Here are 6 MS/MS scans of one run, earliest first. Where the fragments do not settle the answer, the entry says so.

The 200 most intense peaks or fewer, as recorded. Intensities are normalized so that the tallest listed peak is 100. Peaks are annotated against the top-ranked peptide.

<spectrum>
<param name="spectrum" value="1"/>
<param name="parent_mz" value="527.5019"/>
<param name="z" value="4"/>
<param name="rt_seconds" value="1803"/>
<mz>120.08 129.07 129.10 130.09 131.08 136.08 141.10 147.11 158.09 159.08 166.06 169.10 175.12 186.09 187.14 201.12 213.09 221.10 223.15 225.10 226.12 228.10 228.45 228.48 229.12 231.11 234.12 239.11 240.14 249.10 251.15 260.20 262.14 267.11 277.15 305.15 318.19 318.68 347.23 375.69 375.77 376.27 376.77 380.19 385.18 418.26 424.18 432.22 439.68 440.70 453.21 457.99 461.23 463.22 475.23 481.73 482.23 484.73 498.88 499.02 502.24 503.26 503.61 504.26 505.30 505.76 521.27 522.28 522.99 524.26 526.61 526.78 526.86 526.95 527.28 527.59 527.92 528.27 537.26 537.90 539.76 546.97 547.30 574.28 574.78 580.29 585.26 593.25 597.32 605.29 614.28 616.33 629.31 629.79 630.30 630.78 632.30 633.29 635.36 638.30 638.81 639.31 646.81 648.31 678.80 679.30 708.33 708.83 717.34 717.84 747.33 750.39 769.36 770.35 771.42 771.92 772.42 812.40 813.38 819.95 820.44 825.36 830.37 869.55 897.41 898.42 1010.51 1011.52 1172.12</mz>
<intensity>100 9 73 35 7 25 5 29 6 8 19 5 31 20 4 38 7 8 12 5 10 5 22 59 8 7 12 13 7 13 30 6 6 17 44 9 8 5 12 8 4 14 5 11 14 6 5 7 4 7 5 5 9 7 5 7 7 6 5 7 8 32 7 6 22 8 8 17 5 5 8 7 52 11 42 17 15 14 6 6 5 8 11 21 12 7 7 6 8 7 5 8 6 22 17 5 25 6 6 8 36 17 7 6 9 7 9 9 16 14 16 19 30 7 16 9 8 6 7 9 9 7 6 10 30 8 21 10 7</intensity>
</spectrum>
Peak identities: 147.11 [y1 +K] | 262.14 [y2 +D] | 482.23 [y4 +GY] | 747.33 [y6 +HQ] | 678.80 [y11++] | 229.12 [b2 +DL] | 635.36 [b5 +LRH] | 318.19 [b5++] | 750.39 [b6 +D] | 375.69 [b6++] | 481.73 [b8++ +PD] | 129.10 [y1-H2O] | 130.09 [y1-NH3] | 593.25 [y5-NH3] | 646.81 [y11-CH4SO++] | 201.12 [a2] | 522.99 [p-NH3++++] | 136.08 [Imm-Y] | 679.30 [y11++ isotope]
Rank 1: DLLRHDPDLHM(+15.99)HQGYDK as its M+1 isotope
Confidence in the match: high, 90%

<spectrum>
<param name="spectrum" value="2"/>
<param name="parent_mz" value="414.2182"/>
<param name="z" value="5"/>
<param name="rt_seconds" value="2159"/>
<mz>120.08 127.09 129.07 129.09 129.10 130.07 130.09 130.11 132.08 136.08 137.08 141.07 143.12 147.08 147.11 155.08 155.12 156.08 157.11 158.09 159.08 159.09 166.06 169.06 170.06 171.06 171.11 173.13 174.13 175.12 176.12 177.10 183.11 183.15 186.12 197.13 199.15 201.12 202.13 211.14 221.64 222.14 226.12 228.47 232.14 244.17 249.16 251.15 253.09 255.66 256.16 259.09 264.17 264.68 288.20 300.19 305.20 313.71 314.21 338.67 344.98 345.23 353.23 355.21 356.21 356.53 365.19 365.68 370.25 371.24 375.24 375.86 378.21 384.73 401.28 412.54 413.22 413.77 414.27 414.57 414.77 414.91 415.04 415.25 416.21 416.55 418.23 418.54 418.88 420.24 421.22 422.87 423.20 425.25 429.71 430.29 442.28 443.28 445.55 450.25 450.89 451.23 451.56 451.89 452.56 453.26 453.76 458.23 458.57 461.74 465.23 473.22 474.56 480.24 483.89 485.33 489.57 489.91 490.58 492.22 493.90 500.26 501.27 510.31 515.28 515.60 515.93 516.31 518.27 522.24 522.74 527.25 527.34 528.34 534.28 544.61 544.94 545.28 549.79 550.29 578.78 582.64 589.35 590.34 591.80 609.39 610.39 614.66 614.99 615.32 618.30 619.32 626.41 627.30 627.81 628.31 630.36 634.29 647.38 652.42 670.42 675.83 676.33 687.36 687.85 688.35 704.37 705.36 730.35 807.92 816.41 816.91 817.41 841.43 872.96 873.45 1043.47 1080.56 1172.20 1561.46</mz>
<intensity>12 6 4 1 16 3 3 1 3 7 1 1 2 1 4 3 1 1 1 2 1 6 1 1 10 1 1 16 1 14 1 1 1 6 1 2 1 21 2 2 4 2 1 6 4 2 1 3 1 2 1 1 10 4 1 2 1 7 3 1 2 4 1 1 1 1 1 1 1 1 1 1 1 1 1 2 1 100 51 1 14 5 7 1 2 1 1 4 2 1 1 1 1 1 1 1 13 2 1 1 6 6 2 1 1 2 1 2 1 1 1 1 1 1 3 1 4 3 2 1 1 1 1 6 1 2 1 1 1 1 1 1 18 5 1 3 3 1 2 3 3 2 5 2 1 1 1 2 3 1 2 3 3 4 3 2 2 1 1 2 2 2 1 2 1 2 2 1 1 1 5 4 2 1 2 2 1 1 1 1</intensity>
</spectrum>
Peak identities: 175.12 [y1 +R] | 232.14 [y2 +G] | 345.23 [y3 +L] | 442.28 [y4 +P] | 221.64 [y4++] | 589.35 [y5 +F] | 704.37 [y6 +D] | 841.43 [y7 +H] | 421.22 [y7++] | 1080.56 [y10 +PAA] | 687.36 [y12++ +HR] | 515.60 [y14+++ +NG] | 816.41 [y15++ +S] | 544.61 [y15+++] | 872.96 [y16++ +L] | 614.66 [y17+++ +P] | 129.07 [b2 +AG] | 226.12 [b3 +P] | 416.21 [b9++] | 157.11 [y1-H2O] | 158.09 [y1-NH3] | 425.25 [y4-NH3] | 619.32 [b7-H2O] | 534.28 [b11-NH3++] | 465.23 [int NGHR] | 492.22 [int PAAHD] | 120.08 [Imm-F] | 176.12 [y1 isotope] | 222.14 [y4++ isotope] | 443.28 [y4 isotope] | 515.93 [y14+++ isotope] | 544.94 [y15+++ isotope] | 545.28 [y15+++ 2nd isotope] | 590.34 [y5 isotope] | 614.99 [y17+++ isotope] | 615.32 [y17+++ 2nd isotope] | 816.91 [y15++ isotope] | 817.41 [y15++ 2nd isotope]
Rank 1: AGPPLSNGHRPAAHDFPLGR
Confidence in the match: very high, 99%

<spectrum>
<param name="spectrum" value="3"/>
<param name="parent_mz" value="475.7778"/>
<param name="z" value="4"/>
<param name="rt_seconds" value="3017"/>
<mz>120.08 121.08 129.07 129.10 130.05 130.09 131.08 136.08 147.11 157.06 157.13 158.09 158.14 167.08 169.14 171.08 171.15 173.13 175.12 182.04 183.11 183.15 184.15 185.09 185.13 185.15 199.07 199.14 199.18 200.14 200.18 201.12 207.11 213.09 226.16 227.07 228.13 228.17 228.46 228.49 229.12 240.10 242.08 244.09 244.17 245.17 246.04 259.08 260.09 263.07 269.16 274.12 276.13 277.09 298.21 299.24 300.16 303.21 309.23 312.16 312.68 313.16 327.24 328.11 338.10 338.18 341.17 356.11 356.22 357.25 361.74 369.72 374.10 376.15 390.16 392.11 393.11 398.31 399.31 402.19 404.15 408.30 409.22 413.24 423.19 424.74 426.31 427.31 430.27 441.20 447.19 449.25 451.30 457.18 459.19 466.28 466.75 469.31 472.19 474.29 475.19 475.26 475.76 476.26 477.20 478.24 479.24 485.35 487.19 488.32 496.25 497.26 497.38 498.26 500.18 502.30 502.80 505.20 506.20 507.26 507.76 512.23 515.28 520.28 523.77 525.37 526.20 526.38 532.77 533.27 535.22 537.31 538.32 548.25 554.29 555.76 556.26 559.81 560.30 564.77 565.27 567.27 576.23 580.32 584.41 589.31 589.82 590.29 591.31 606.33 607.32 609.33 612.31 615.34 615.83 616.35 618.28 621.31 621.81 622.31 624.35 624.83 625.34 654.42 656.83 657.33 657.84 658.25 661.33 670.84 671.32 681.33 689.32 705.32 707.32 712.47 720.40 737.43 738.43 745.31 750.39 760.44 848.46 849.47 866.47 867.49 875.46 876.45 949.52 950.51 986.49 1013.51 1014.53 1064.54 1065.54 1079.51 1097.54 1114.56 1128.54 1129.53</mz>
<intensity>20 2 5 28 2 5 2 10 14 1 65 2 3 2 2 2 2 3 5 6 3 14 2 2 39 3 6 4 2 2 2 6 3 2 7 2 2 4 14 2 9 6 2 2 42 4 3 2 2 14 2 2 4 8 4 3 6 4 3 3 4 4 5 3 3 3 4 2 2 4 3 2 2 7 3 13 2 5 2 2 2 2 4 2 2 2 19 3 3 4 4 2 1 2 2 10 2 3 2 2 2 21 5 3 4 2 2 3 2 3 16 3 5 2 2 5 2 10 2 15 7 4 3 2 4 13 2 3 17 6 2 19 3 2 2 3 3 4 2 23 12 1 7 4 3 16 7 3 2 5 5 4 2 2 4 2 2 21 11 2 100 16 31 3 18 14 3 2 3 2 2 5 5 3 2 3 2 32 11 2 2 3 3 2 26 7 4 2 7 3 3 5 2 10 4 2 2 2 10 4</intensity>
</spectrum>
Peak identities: 147.11 [y1 +K] | 244.17 [y2 +P] | 357.25 [y3 +I] | 485.35 [y4 +K] | 584.41 [y5 +V] | 712.47 [y6 +Q] | 430.27 [y7++ +F] | 502.30 [y9++ +GS] | 559.81 [y10++ +N(+0.98)] | 228.17 [b2 +KV] | 327.24 [b3 +V] | 426.31 [b4 +V] | 525.37 [b5 +V] | 654.42 [b6 +E] | 449.25 [b8++ +QN(+0.98)] | 129.10 [y1-H2O] | 130.09 [y1-NH3] | 226.16 [y2-H2O] | 615.34 [y11-NH3++] | 309.23 [b3-H2O] | 408.30 [b4-H2O] | 200.18 [a2] | 299.24 [a3] | 398.31 [a4] | 497.38 [a5] | 120.08 [Imm-F] | 121.08 [Imm-F isotope] | 245.17 [y2 isotope] | 399.31 [a4 isotope] | 427.31 [b4 isotope] | 502.80 [y9++ isotope] | 526.38 [b5 isotope]
Rank 1: KVVVVEQN(+0.98)GSFQVKIPK
Confidence in the match: very high, 98%

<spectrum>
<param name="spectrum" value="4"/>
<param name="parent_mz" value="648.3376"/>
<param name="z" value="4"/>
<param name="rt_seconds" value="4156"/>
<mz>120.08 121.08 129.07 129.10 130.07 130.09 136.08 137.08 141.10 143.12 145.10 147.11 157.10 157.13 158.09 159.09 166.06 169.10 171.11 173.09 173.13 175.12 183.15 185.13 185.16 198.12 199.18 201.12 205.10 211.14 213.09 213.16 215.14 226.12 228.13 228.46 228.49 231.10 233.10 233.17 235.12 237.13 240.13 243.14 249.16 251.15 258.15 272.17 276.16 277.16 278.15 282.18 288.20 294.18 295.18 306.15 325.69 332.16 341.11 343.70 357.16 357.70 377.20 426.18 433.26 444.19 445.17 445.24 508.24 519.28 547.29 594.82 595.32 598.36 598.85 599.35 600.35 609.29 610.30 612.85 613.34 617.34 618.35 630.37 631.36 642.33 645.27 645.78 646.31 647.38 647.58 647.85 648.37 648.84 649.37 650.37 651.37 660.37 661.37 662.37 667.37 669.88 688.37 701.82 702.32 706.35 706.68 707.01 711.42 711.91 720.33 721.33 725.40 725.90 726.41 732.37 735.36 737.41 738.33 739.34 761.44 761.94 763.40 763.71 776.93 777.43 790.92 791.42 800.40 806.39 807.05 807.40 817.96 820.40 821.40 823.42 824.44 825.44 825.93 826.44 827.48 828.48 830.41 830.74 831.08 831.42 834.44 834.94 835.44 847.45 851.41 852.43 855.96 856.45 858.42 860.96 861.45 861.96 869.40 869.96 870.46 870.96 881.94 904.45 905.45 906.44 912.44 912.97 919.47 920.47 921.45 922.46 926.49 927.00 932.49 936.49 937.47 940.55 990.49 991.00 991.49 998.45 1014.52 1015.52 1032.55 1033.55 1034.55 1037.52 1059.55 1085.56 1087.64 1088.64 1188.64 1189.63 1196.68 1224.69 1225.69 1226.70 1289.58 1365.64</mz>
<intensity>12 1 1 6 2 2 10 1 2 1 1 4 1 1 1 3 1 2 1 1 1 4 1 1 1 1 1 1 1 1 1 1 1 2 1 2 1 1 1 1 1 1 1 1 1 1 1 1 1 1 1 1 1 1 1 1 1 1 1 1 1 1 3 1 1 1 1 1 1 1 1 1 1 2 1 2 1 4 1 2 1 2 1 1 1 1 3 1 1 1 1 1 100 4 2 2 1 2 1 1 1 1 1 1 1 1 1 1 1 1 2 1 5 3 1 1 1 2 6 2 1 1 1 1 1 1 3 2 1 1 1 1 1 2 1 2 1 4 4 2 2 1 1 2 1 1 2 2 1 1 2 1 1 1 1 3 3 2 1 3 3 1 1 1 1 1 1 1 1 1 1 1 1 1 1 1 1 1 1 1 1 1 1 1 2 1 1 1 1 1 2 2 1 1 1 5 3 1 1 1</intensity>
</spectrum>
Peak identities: 147.11 [y1 +K] | 276.16 [y2 +E] | 377.20 [y3 +T] | 508.24 [y4 +M] | 609.29 [y5 +T] | 738.33 [y6 +E] | 851.41 [y7 +I] | 922.46 [y8 +A] | 1365.64 [y12] | 881.94 [y15++ +LFH] | 433.26 [b3 +YLR] | 617.34 [b5 +PS] | 357.70 [b6++ +P] | 827.48 [b7 +L] | 940.55 [b8 +L] | 1087.64 [b9 +F] | 1224.69 [b10 +H] | 612.85 [b10++] | 725.40 [b12++ +PQ] | 790.92 [b13++ +M] | 834.44 [b14++ +S] | 869.96 [b15++ +A] | 926.49 [b16++ +I] | 129.10 [y1-H2O] | 130.09 [y1-NH3] | 258.15 [y2-H2O] | 130.07 [y2-NH3++] | 720.33 [y6-H2O] | 904.45 [y8-H2O] | 825.44 [b14-H2O++] | 860.96 [b15-H2O++] | 1032.55 [b18-H2O++] | 249.16 [a2] | 1196.68 [a10] | 157.13 [int AI-CO] | 183.15 [int PL-CO] | 185.13 [int AI] | 198.12 [int PQ-CO] | 205.10 [int TM-CO] | 211.14 [int PL] | 213.09 [int ET-H2O] | 226.12 [int PQ] | 231.10 [int ET] | 233.10 [int TM] | 235.12 [int HP] | 357.16 [int PQM] | 444.19 [int PQMS] | 120.08 [Imm-F] | 136.08 [Imm-Y] | 121.08 [Imm-F isotope] | 137.08 [Imm-Y isotope] | 610.30 [y5 isotope] | 618.35 [b5 isotope] | 721.33 [y6-H2O isotope] | 739.34 [y6 isotope] | 791.42 [b13++ isotope] | 825.93 [b14-H2O++ isotope] | 826.44 [b14-H2O++ 2nd isotope] | 828.48 [b7 isotope] | 834.94 [b14++ isotope] | 835.44 [b14++ 2nd isotope] | 861.45 [b15-H2O++ isotope] | 861.96 [b15-H2O++ 2nd isotope] | 870.46 [b15++ isotope] | 870.96 [b15++ 2nd isotope] | 927.00 [b16++ isotope] | 1088.64 [b9 isotope] | 1225.69 [b10 isotope] | 1226.70 [b10 2nd isotope]
Rank 1: YLRPSPLLFHPQMSAIETMTEK as its M+1 isotope
Confidence in the match: very high, 99%

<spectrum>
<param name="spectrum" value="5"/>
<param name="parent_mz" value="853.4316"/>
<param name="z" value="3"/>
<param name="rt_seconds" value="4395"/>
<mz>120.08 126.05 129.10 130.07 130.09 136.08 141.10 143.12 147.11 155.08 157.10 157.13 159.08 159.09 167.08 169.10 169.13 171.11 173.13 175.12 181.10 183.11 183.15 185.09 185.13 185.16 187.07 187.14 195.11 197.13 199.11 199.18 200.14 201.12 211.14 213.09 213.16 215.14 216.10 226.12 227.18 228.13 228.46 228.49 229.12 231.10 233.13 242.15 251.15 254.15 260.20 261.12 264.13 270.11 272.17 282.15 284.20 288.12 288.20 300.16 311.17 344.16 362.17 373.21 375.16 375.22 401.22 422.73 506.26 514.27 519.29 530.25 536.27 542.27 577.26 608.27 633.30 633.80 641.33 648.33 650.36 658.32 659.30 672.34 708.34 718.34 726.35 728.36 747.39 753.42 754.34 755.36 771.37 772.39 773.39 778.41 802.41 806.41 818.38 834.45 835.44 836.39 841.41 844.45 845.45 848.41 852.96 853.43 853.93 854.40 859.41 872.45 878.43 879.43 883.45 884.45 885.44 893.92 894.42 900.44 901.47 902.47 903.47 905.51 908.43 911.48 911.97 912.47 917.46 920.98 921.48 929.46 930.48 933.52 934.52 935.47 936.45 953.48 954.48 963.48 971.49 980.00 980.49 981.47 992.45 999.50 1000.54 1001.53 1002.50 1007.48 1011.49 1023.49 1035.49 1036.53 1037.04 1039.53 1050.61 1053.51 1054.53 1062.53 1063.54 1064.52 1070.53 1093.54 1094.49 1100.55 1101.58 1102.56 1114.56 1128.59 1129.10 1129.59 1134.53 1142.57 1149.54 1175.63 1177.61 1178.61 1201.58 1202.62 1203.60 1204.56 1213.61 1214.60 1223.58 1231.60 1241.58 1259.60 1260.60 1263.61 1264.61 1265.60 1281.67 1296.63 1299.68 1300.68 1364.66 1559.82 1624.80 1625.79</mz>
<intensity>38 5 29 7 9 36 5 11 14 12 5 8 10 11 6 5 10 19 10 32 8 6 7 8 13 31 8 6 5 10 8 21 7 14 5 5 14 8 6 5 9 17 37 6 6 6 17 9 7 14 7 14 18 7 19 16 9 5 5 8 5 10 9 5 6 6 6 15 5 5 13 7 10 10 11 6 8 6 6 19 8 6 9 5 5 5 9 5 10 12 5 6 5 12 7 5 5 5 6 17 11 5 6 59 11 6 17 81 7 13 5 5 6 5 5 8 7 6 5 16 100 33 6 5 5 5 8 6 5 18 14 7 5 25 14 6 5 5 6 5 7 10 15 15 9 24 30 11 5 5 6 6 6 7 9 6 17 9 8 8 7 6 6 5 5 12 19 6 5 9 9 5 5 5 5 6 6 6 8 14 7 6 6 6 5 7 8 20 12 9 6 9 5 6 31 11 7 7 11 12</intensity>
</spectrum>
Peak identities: 175.12 [y1 +R] | 288.20 [y2 +L] | 519.29 [y5 +SSG] | 648.33 [y6 +E] | 747.39 [y7 +V] | 844.45 [y8 +P] | 422.73 [y8++] | 901.47 [y9 +G] | 1000.54 [y10 +V] | 1101.58 [y11 +T] | 1202.62 [y12 +T] | 1299.68 [y13 +P] | 650.36 [y13++] | 1559.82 [y15 +PY] | 872.45 [y17++ +PS] | 920.98 [y18++ +P] | 185.13 [b2 +LA] | 300.16 [b3 +S(+27.99)] | 718.34 [b7] | 999.50 [b10 +PPS] | 1259.60 [b12 +PY] | 883.45 [y9-H2O] | 884.45 [y9-NH3] | 1281.67 [y13-H2O] | 911.97 [y18-H2O++] | 1214.60 [y24-NH3++] | 282.15 [b3-H2O] | 981.47 [b10-H2O] | 1241.58 [b12-H2O] | 157.13 [a2] | 1231.60 [a12] | 129.10 [int VG-CO] | 143.12 [int GL-CO] | 155.08 [int GP] | 157.10 [int VG] | 159.08 [int AS(+27.99)-CO] | 167.08 [int SP-H2O] | 169.13 [int PV-CO] | 171.11 [int GL] | 173.13 [int TV-CO] | 181.10 [int PT-H2O] | 183.11 [int TV-H2O] | 185.09 [int SP] | 187.07 [int AS(+27.99)] | 195.11 [int PP] | 197.13 [int PV] | 199.11 [int PT] | 201.12 [int TV] | 229.12 [int VE] | 233.13 [int PY-CO] | 254.15 [int VGP] | 261.12 [int PY] | 344.16 [int YPT-H2O] | 362.17 [int YPT] | 120.08 [Imm-F] | 136.08 [Imm-Y] | 845.45 [y8 isotope] | 885.44 [y9-NH3 isotope] | 902.47 [y9 isotope] | 903.47 [y9 2nd isotope] | 912.47 [y18-H2O++ isotope] | 921.48 [y18++ isotope] | 1260.60 [b12 isotope] | 1300.68 [y13 isotope]
Rank 1: LAS(+27.99)FSPSPPSPYPTTVGPVESSGLR
Confidence in the match: low, 60%
Could also be: LASFS(+27.99)PSPPSPYPTTVGPVESSGLR, very low, 15%; LASFSPS(+27.99)PPSPYPTTVGPVESSGLR, very low, 15%
The site of the modification is ambiguous.

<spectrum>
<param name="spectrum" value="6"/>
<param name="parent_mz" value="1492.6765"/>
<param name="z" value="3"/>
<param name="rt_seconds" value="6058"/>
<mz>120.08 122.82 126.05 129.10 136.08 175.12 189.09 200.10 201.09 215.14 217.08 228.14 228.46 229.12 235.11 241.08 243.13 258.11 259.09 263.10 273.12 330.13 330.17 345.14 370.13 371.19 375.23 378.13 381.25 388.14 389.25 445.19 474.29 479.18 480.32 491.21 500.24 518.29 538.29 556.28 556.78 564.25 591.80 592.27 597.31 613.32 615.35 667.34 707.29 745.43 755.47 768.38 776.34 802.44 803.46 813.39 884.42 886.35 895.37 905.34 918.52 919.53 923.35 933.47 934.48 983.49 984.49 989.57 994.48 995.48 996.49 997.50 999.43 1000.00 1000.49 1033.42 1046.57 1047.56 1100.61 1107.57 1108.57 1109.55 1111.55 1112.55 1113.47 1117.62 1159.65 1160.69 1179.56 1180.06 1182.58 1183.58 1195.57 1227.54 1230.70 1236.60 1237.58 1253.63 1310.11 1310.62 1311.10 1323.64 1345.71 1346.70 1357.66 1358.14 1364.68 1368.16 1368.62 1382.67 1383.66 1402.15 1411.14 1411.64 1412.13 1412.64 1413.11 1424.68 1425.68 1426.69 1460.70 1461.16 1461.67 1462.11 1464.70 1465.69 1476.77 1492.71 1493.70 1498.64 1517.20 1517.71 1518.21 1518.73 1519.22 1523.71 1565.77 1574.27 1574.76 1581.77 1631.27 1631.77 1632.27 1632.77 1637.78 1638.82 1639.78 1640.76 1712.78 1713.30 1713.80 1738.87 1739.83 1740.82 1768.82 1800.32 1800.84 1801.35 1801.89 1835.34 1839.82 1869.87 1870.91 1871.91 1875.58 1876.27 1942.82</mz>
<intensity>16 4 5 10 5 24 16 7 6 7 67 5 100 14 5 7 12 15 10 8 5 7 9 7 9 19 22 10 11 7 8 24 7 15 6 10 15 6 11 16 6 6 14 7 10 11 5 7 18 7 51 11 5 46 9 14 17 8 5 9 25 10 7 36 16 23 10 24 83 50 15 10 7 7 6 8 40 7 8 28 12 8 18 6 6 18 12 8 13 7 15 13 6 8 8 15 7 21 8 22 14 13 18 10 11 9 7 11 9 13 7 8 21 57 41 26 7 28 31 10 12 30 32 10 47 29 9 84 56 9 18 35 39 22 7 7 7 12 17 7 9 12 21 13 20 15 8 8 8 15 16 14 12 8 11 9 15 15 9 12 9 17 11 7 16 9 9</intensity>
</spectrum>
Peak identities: 175.12 [y1 +R] | 375.23 [y3 +SL] | 538.29 [y4 +Y] | 667.34 [y5 +E] | 768.38 [y6 +T] | 994.48 [y8 +PE] | 1107.57 [y9 +L] | 1236.60 [y10 +E] | 1323.64 [y11 +S] | 1424.68 [y12 +T] | 1637.78 [y15 +GGV] | 1738.87 [y16 +T] | 1869.87 [y17 +M] | 1310.11 [y23++] | 1411.14 [y25++ +SD] | 1460.70 [y26++ +V] | 1517.20 [y27++ +L] | 1631.27 [y29++ +DI] | 1712.78 [y30++ +Y] | 217.08 [b2 +SE] | 330.17 [b3 +L] | 445.19 [b4 +D] | 707.29 [b6 +FD] | 923.35 [b8 +TD] | 1227.54 [y22-H2O++] | 1402.15 [y25-H2O++] | 905.34 [b8-H2O] | 1033.42 [b9-H2O] | 189.09 [a2] | 345.14 [int TDQ] | 378.13 [int DFD] | 479.18 [int DFDT] | 491.21 [int LDFD] | 120.08 [Imm-F] | 136.08 [Imm-Y] | 995.48 [y8 isotope] | 996.49 [y8 2nd isotope] | 997.50 [y8 3rd isotope] | 1108.57 [y9 isotope] | 1310.62 [y23++ isotope] | 1411.64 [y25++ isotope] | 1412.13 [y25++ 2nd isotope] | 1412.64 [y25++ 3rd isotope] | 1425.68 [y12 isotope] | 1426.69 [y12 2nd isotope] | 1517.71 [y27++ isotope] | 1518.21 [y27++ 2nd isotope] | 1631.77 [y29++ isotope] | 1632.27 [y29++ 2nd isotope] | 1632.77 [y29++ 3rd isotope]
Rank 1: SELDFDTDQYDILVSDFDTEEKMTGGVTSELPETEYSLR as its M+1 isotope
Confidence in the match: very high, 98%

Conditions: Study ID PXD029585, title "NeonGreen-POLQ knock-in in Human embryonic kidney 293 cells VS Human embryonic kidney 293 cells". The sample originates from Homo sapiens. The sample: strain: HEK-293T; material: nuclear extract; extract: mNeonGreen-Trap immunoprecipitation. Protease used: trypsin. How were the spectra acquired? On Orbitrap Exploris 480, using HCD.